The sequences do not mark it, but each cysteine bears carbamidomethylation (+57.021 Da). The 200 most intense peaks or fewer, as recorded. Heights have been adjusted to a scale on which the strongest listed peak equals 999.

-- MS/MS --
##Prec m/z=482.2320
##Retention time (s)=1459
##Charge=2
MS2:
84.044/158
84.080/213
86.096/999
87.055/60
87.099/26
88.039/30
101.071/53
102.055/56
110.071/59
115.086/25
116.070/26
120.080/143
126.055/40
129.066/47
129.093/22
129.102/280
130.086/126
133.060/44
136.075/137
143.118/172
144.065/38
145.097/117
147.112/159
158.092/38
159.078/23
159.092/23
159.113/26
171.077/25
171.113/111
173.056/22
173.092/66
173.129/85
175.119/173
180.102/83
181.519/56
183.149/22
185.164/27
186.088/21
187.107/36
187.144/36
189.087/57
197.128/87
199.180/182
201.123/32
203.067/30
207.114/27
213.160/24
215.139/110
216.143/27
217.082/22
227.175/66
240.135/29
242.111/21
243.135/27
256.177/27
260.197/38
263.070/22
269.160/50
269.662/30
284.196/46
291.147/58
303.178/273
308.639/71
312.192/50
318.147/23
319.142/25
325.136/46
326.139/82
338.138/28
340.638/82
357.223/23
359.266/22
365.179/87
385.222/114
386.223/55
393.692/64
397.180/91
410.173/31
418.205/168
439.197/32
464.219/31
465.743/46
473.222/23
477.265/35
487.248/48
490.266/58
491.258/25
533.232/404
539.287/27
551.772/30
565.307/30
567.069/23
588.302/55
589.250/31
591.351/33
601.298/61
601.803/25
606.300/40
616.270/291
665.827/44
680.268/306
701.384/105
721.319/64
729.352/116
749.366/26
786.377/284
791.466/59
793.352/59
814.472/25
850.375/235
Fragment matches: 175.119 = y1, 303.178 = y3, 418.205 = y4, 533.232 = y5, 680.268 = y6, 340.638 = y6(2+), 793.352 = y7, 397.180 = y7(2+), 850.375 = y8, 171.113 = b2, 284.196 = b3, 158.092 = y1-17, 616.270 = y6-64, 308.639 = y6-64(2+), 729.352 = y7-64, 365.179 = y7-64(2+), 786.377 = y8-64, 143.118 = a2, 473.222 = precursor-18(2+), 318.147 = GLM(ox) internal, 86.096 = immonium L/I, 88.039 = immonium D, 87.099 = immonium L/I M+1
Candidate: LGLM(ox)DDGAR (confidence 99%)
Mods: oxidation on M4; Chemical formula: C38H66N12O15S; Theoretical neutral mass: 962.4491 Da; Explained intensity: 46%; Bond coverage: 7 of 8; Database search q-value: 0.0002; From protein: LETM1-like protein (KIW84_031263, A0A9D5B040); Organism: Pisum sativum; Measured neutral mass: 962.449 Da; Order not shown by the fragments: G7-A8

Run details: Sample origin: Lathyrus oleraceus. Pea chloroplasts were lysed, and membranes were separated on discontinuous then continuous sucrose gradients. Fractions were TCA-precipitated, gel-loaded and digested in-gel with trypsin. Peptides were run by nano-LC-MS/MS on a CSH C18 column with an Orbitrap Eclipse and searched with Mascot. Conditions of this sample: material: chloroplast membrane fraction; extract: sucrose gradient membrane fraction, in-gel tryptic digest. Digestion of the proteins employed trypsin. MS instrument: Orbitrap Eclipse.